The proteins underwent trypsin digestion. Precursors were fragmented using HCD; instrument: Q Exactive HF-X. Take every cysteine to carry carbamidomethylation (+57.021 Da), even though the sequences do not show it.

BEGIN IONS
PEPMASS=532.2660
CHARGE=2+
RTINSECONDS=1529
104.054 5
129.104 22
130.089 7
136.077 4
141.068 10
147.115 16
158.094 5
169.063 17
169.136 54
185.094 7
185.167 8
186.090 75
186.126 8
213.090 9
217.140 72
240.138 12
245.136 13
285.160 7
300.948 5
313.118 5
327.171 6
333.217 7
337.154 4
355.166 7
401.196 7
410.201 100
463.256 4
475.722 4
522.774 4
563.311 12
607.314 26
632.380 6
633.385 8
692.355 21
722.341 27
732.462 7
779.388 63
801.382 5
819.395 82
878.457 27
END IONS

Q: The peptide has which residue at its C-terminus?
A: K (lysine).

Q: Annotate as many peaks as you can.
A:
147.115  y1
463.256  y4
607.314  y6
722.341  y7
819.395  y8
410.201  y8++
475.722  y9++
245.136  b2
129.104  y1-H2O
130.089  y1-NH3
801.382  y8-H2O
401.196  y8-H2O++
217.140  a2
185.094  internal-PD-CO
213.090  internal-PD
104.054  immonium M

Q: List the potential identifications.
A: IMPDGSSTQK
Assignment confidence: high
Further peaks fit a co-eluting peptide: ANVSETESVK, charge 2, m/z 532.27; its peaks: b2 186.090, b3 285.160, y3 333.217, y5 563.311, y6 692.355, y7 779.388, y8 878.457